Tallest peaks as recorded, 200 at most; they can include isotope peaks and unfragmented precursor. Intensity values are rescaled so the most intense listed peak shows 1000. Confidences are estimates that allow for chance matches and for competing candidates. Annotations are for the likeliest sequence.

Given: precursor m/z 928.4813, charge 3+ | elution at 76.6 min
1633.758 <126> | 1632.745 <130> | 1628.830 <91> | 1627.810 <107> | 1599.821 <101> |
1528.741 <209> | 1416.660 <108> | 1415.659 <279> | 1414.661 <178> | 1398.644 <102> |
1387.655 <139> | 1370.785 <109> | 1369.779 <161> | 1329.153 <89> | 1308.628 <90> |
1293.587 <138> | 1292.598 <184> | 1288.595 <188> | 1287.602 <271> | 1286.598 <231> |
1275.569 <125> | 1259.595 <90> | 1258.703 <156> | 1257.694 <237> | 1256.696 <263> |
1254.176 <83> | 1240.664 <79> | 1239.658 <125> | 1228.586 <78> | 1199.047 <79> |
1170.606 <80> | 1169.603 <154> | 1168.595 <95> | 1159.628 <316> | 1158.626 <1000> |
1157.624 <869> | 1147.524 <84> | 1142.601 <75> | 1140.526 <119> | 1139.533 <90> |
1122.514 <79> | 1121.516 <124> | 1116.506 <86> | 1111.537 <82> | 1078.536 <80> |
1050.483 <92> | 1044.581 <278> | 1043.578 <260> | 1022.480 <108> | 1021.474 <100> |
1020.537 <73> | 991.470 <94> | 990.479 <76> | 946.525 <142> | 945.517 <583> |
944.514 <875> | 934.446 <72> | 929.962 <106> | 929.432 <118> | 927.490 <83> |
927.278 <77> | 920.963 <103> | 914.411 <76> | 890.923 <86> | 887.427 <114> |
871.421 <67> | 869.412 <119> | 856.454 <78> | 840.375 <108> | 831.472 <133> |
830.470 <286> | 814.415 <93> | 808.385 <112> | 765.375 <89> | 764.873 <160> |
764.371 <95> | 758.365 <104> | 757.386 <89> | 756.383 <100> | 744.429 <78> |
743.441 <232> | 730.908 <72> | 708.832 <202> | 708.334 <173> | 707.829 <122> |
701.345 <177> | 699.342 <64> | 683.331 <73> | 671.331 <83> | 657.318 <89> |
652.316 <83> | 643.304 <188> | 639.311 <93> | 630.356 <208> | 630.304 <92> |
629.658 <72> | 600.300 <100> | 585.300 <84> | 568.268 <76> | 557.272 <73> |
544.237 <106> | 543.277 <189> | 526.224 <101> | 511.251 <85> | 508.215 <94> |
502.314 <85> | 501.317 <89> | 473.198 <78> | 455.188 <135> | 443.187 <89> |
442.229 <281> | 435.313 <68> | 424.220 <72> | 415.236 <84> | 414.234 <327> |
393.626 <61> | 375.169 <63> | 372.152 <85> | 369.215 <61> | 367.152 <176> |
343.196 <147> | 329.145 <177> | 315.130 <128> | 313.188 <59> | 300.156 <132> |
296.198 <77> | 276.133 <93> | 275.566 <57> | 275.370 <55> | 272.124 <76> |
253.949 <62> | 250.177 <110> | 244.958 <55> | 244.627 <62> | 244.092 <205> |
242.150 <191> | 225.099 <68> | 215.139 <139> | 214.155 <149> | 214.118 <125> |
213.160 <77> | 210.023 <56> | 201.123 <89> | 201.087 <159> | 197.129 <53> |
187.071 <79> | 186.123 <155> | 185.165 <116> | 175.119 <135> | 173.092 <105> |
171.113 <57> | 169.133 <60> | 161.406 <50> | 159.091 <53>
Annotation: 175.119 is y1; 501.317 is y4; 630.356 is y5; 743.441 is y6; 830.470 is y7; 944.514 is y8; 1043.578 is y9; 1157.624 is y10; 1256.696 is y11; 1369.779 is y12; 187.071 is b2; 300.156 is b3; 1139.533 is b9; 1286.598 is b10; 1414.661 is b11; 707.829 is b11++; 764.371 is b12++; 1239.658 is y11-NH3; 557.272 is b5-H2O; 990.479 is b8-H2O; 991.470 is b8-NH3; 1121.516 is b9-H2O; 1111.537 is a9; 313.188 is int. VNV; 414.234 is int. VNSL; 415.236 is int. VNSL M+1; 708.334 is b11++ M+1; 708.832 is b11++ M+2; 764.873 is b12++ M+1; 765.375 is b12++ M+2; 831.472 is y7 M+1; 945.517 is y8 M+1; 946.525 is y8 M+2; 1044.581 is y9 M+1; 1122.514 is b9-H2O M+1; 1158.626 is y10 M+1; 1159.628 is y10 M+2; 1240.664 is y11-NH3 M+1; 1257.694 is y11 M+1; 1258.703 is y11 M+2; 1287.602 is b10 M+1; 1288.595 is b10 M+2; 1370.785 is y12 M+1; 1415.659 is b11 M+1; 1416.660 is b11 M+2
Possible sequences:
1. EGLFQYRNMFQLVNVNSLENVIR	99%
PTMs: none | Elemental formula: C124H195N35O36S | Error: -0.1 ppm | Share of listed intensity explained: 47% | Bonds covered: 14 of 22 | Neutral mass: 2782.422 Da

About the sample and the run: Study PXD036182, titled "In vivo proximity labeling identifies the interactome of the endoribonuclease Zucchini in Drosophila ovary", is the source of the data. The sample originates from Drosophila melanogaster. Sample details: material: ovary; extract: streptavidin-enriched biotinylated peptides. Digestion enzyme: trypsin. Fragmentation by HCD; spectra measured on Orbitrap Eclipse.